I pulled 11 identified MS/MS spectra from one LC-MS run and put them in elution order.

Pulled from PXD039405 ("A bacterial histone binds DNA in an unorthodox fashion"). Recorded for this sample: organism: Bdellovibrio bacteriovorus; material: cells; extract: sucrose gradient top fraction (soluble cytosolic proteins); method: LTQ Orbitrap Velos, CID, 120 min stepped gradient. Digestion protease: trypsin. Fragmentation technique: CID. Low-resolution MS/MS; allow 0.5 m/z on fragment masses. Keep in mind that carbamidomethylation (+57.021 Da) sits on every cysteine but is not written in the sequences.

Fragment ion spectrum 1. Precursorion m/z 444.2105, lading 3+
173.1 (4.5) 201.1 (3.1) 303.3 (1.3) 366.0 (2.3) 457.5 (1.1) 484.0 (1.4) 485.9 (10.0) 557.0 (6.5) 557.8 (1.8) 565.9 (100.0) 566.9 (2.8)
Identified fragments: 485.9 [y9 2+], 565.9 [y10 2+ +C], 201.1 [b2 +TV], 173.1 [a2]
Top hit: TVCGTGSVHEQR (0.90)
Calculated mass: 1329.6095 Da; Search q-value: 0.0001

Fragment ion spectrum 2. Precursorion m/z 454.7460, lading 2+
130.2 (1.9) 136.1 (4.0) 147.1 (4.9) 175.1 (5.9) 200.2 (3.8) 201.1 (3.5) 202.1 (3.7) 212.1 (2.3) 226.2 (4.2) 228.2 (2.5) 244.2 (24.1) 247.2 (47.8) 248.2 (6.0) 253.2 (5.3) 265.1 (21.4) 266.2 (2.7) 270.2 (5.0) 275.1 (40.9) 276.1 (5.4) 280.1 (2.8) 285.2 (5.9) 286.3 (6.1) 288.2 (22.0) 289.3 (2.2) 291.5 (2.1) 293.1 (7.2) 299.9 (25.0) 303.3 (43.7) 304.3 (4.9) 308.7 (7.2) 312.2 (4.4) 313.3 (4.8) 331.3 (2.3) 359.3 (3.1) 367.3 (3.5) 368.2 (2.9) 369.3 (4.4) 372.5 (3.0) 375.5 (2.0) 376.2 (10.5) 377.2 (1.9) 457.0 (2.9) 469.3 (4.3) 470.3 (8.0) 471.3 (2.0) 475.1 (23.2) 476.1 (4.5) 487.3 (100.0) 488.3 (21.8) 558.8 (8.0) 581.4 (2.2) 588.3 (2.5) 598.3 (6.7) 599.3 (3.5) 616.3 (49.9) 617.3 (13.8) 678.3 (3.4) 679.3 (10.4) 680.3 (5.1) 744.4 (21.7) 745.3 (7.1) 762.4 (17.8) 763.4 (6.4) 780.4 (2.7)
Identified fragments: 147.1 [y1 +K], 303.3 [y2 +R], 487.3 [y4 +AI], 244.2 [y4 2+], 616.3 [y5 +E], 293.1 [b2 +EY], 762.4 [b6], 285.2 [y2-H2O], 286.3 [y2-NH3], 469.3 [y4-H2O], 470.3 [y4-NH3], 598.3 [y5-H2O], 299.9 [y5-H2O 2+], 275.1 [b2-H2O], 475.1 [b4-H2O], 588.3 [b5-H2O], 744.4 [b6-H2O], 265.1 [a2], 136.1 [Imm-Y], 471.3 [y4-NH3 isotope], 476.1 [b4-H2O isotope], 488.3 [y4 isotope], 617.3 [y5 isotope], 763.4 [b6 isotope]
Top hit: EYEAIRK (0.95)
Calculated mass: 907.4763 Da; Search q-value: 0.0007

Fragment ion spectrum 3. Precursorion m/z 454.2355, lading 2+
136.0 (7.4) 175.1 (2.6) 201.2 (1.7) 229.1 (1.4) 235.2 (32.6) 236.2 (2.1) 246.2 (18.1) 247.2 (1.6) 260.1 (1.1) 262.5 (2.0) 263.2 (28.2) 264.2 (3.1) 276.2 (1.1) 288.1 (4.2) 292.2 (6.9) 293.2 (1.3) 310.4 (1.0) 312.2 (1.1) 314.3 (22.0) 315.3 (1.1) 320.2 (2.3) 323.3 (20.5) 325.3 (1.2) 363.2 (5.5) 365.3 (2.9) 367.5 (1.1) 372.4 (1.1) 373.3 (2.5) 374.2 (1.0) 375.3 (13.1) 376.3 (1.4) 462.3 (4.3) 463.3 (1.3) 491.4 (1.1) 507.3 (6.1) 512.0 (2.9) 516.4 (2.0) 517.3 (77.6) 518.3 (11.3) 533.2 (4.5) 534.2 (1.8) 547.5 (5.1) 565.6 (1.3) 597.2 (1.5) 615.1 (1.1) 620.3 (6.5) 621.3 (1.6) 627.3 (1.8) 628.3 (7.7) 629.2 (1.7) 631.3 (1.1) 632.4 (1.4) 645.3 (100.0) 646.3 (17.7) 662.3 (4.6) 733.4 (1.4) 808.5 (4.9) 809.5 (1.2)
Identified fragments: 175.1 [y1 +R], 246.2 [y2 +A], 375.3 [y3 +E], 517.3 [y5 +AA], 645.3 [y6 +Q], 323.3 [y6 2+], 808.5 [y7 +Y], 263.2 [b2 +VY], 462.3 [b4 +QA], 533.2 [b5 +A], 662.3 [b6 +E], 628.3 [y6-NH3], 314.3 [y6-H2O 2+], 373.3 [b3-H2O], 516.4 [b5-NH3], 235.2 [a2], 363.2 [a3], 136.0 [Imm-Y], 376.3 [y3 isotope], 463.3 [b4 isotope], 518.3 [y5 isotope], 534.2 [b5 isotope], 629.2 [y6-NH3 isotope], 646.3 [y6 isotope], 809.5 [y7 isotope]
Top hit: VYQAAEAR (0.99)
Calculated mass: 906.4559 Da; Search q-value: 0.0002

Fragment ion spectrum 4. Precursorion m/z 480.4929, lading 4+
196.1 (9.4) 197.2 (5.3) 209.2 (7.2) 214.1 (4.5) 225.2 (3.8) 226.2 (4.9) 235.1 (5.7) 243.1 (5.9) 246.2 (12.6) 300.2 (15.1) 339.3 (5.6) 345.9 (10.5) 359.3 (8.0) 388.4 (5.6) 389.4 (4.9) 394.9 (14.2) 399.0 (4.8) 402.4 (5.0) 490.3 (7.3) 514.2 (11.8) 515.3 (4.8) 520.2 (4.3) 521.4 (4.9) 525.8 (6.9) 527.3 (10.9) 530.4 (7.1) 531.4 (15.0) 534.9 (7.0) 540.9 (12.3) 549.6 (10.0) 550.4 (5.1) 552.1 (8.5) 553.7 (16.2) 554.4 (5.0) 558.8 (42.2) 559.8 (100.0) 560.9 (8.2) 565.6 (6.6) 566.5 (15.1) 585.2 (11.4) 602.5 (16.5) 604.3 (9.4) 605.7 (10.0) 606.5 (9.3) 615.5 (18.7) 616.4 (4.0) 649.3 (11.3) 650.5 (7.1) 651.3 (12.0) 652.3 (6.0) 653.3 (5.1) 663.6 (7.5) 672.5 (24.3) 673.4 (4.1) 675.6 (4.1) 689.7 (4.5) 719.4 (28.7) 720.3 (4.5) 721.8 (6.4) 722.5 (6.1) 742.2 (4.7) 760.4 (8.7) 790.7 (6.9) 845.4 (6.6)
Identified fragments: 359.3 [y3 +ALR], 558.8 [y10 2+], 672.5 [y12 2+ +NI], 243.1 [b2 +EI], 606.5 [y11-H2O 2+], 225.2 [b2-H2O], 559.8 [b10 2+ or y15 3+], 615.5 [y5 or y11 2+]
Top hit: EIADM[Oxidation]NIVSEGEQKALR (0.85); alternatively another sequence or form (0.15)
Calculated mass: 1917.9466 Da; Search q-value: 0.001

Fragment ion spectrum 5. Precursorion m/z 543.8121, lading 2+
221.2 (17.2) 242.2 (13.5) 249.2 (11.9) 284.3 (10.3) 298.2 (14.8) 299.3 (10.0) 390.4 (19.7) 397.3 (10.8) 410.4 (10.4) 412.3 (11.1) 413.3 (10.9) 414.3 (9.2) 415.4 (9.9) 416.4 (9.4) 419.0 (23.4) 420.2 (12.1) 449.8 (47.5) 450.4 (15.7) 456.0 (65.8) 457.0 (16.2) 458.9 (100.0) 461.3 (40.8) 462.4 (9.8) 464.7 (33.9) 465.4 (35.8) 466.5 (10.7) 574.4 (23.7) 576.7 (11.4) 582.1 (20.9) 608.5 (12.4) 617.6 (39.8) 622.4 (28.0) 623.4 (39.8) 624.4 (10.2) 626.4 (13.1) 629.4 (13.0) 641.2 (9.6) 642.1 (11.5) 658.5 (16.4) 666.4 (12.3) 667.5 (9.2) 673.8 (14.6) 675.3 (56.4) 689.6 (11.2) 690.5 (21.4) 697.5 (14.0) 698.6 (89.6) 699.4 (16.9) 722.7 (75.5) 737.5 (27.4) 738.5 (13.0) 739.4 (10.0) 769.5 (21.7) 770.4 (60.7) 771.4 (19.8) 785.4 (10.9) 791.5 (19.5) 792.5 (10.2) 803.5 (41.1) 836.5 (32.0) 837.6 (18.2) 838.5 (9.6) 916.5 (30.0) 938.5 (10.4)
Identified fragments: 390.4 [y3 +NEK], 461.3 [y4 +A], 574.4 [y5 +L], 675.3 [y6 +T], 803.5 [y7 +Q], 916.5 [y8 +I], 458.9 [y8 2+], 284.3 [b3 +AVI], 412.3 [b4 +Q], 626.4 [b6 +TL], 697.5 [b7 +A], 785.4 [y7-H2O], 608.5 [b6-H2O], 462.4 [y4 isotope]
Top hit: AVIQTLANEK (0.99)
Calculated mass: 1085.6081 Da; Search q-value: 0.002

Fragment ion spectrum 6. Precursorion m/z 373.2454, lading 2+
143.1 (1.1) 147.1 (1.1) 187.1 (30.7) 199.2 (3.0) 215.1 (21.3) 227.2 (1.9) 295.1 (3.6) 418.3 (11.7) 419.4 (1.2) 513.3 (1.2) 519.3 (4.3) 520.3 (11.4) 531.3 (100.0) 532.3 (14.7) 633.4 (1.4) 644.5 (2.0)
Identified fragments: 147.1 [y1 +K], 418.3 [y4 +GTL], 531.3 [y5 +L], 215.1 [b2 +TL], 513.3 [y5-H2O], 187.1 [a2], 419.4 [y4 isotope], 532.3 [y5 isotope]
Top hit: TLLGTLK (0.98)
Calculated mass: 744.4745 Da; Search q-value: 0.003

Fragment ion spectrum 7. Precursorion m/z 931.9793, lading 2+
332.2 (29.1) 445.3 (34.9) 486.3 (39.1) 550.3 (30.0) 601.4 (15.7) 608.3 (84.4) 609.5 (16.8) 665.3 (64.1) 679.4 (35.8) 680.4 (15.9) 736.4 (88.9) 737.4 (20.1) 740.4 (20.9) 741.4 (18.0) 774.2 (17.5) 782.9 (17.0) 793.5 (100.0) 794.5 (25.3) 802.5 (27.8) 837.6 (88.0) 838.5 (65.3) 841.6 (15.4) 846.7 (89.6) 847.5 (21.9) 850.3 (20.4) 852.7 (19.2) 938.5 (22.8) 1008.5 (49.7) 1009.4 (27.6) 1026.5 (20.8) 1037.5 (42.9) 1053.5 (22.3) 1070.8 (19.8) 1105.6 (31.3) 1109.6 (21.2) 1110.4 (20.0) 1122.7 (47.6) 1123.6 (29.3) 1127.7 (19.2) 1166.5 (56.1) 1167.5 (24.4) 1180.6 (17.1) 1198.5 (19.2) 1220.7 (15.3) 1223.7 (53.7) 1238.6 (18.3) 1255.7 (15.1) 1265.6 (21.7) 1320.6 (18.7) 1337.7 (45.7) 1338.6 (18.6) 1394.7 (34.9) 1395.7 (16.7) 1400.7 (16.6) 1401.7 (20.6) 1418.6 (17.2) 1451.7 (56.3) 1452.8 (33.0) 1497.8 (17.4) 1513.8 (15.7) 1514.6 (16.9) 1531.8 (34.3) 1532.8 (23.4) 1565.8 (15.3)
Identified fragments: 332.2 [y3 +NAK], 445.3 [y4 +I], 608.3 [y5 +Y], 679.4 [y6 +A], 736.4 [y7 +G], 793.5 [y8 +G], 1008.5 [y10 +NT], 1122.7 [y11 +N], 1223.7 [y12 +T], 1337.7 [y13 +N], 1451.7 [y14 +N], 782.9 [y15 2+ +I], 741.4 [b7], 1127.7 [b11], 1255.7 [b13 +GA], 1418.6 [b14 +Y], 1531.8 [b15 +I], 1320.6 [y13-NH3], 1053.5 [b10-NH3], 1109.6 [b11-H2O], 1238.6 [b13-NH3], 1400.7 [b14-H2O], 1401.7 [b14-NH3], 1513.8 [b15-H2O], 609.5 [y5 isotope], 680.4 [y6 isotope], 737.4 [y7 isotope], 794.5 [y8 isotope], 1009.4 [y10 isotope], 1123.6 [y11 isotope], 1338.6 [y13 isotope], 1452.8 [y14 isotope], 1532.8 [b15 isotope]
Top hit: GIQINNTNNTGGAYINAK (0.90)
Calculated mass: 1861.9282 Da; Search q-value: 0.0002

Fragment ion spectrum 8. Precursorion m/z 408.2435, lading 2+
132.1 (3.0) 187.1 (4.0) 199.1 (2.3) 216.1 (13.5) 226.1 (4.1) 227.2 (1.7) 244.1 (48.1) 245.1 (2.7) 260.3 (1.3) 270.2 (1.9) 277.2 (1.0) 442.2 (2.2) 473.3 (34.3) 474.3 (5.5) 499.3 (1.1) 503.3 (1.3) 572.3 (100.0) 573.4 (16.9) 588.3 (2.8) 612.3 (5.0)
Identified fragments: 260.3 [y2 +LK], 473.3 [y4 +VN], 572.3 [y5 +V], 244.1 [b2 +GW], 442.2 [b4 +VV], 226.1 [b2-H2O], 216.1 [a2], 474.3 [y4 isotope], 573.4 [y5 isotope]
Top hit: GWVVNLK (0.99)
Calculated mass: 814.4701 Da; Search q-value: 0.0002

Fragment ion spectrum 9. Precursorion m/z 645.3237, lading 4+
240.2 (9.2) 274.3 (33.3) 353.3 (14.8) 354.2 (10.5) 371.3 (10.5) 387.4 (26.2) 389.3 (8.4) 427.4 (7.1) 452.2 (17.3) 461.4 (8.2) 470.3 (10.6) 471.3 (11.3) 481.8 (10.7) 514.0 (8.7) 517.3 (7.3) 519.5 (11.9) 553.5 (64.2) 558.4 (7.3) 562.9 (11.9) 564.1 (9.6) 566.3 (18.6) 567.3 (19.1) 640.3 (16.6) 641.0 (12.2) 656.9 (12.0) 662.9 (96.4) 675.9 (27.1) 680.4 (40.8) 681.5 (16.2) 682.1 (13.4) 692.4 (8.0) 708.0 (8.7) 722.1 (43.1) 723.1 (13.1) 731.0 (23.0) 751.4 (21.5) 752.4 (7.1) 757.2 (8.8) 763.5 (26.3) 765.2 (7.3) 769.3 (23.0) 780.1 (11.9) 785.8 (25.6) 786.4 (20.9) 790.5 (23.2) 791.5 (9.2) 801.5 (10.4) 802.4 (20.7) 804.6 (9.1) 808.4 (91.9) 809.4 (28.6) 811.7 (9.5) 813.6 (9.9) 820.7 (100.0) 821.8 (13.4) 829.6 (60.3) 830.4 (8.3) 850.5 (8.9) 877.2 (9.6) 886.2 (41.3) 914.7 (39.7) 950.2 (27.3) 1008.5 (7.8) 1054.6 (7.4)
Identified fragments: 274.3 [y2 +VR], 389.3 [y3 +D], 680.4 [y6 +SGF], 751.4 [y7 +A], 808.4 [y8 +G], 461.4 [y9 2+ +L], 1008.5 [y10 +S], 371.3 [b3 +KLE], 471.3 [b8 2+], 1054.6 [b9 +L], 640.3 [b11 2+ +PQ], 427.4 [b11 3+], 722.1 [b12 2+ +Y], 829.6 [b14 2+ +QS], 553.5 [b14 3+], 886.2 [b15 2+ +L], 914.7 [b16 2+ +G], 950.2 [b17 2+ +A], 662.9 [b18 3+ +S], 790.5 [y8-H2O], 769.3 [b6 or b21 3+], 877.2 [y16 2+ or b15-H2O 2+], 681.5 [y6 isotope], 791.5 [y8-H2O isotope]
Top hit: KLENFHGDLPQYQSLGASGFDVR (0.99)
Calculated mass: 2577.2612 Da; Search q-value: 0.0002

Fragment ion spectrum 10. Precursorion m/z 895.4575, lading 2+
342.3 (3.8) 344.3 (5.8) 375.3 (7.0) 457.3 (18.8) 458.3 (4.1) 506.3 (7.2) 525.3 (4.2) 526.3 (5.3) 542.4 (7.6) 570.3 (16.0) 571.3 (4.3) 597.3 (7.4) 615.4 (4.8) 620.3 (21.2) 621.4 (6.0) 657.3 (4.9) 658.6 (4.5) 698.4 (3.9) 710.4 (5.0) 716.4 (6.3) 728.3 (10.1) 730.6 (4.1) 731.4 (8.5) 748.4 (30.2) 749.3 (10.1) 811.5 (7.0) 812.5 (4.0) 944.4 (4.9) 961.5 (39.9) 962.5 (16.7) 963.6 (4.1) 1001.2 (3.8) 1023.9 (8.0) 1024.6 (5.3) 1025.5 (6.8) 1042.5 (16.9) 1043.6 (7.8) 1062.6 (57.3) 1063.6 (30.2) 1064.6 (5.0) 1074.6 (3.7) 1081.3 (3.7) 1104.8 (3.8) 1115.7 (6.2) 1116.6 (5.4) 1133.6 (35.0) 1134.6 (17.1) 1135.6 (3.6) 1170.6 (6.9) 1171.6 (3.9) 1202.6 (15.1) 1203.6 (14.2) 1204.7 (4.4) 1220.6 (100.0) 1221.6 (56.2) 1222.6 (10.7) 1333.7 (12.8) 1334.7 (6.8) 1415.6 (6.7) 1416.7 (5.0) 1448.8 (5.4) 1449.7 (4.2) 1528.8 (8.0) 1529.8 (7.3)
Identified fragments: 375.3 [y3 +IDK], 506.3 [y4 +M], 620.3 [y5 +N], 748.4 [y6 +Q], 961.5 [y8 +NV], 1062.6 [y9 +T], 1133.6 [y10 +A], 1220.6 [y11 +S], 1333.7 [y12 +I], 1448.8 [y13 +D], 342.3 [b3 +LDL], 457.3 [b4 +D], 570.3 [b5 +I], 657.3 [b6 +S], 728.3 [b7 +A], 1042.5 [b10 +TNV], 1170.6 [b11 +Q], 1415.6 [b13 +NM], 1528.8 [b14 +I], 731.4 [y6-NH3], 944.4 [y8-NH3], 1115.7 [y10-H2O], 1202.6 [y11-H2O], 710.4 [b7-H2O], 811.5 [b8-H2O], 1024.6 [b10-H2O], 1025.5 [b10-NH3], 542.4 [a5], 458.3 [b4 isotope], 571.3 [b5 isotope], 621.4 [y5 isotope], 749.3 [y6 isotope], 812.5 [b8-H2O isotope], 962.5 [y8 isotope], 1043.6 [b10 isotope], 1063.6 [y9 isotope], 1134.6 [y10 isotope], 1171.6 [b11 isotope], 1203.6 [y11-H2O isotope], 1221.6 [y11 isotope], 1334.7 [y12 isotope], 1416.7 [b13 isotope], 1449.7 [y13 isotope], 1529.8 [b14 isotope]
Top hit: LDLDISATNVQNMIDK (0.99)
Calculated mass: 1788.8928 Da; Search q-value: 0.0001

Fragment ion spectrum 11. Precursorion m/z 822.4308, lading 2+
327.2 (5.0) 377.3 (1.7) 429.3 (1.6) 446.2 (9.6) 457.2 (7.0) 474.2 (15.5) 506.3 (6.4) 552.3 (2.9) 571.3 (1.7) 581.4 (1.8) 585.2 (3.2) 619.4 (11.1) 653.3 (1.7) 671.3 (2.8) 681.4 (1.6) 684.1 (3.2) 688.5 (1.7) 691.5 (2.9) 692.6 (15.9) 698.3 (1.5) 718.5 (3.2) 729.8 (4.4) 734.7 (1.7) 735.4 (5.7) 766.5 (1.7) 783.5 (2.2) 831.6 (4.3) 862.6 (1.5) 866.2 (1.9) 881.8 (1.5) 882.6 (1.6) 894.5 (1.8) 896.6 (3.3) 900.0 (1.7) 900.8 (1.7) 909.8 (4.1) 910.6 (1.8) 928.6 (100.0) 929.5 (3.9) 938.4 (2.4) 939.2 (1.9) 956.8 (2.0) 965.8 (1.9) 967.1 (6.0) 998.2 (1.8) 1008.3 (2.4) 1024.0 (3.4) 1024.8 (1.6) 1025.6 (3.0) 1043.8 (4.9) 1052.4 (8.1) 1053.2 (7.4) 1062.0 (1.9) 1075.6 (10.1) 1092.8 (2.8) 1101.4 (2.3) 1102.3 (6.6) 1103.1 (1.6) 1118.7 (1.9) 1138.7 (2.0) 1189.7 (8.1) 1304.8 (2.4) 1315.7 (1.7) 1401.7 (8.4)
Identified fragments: 506.3 [y4], 619.4 [y5 +I], 718.5 [y6 +V], 831.6 [y7 +I], 928.6 [y8 +P], 1075.6 [y9 +F], 1189.7 [y10 +N], 1304.8 [y11 +D], 1401.7 [y12 +P], 1025.6 [b9], 1138.7 [b10 +I], 692.6 [y12-H2O 2+], 552.3 [b5-NH3], 929.5 [y8 isotope]
Top hit: IEPDNFPIVIEMAR (0.99)
Calculated mass: 1642.8389 Da; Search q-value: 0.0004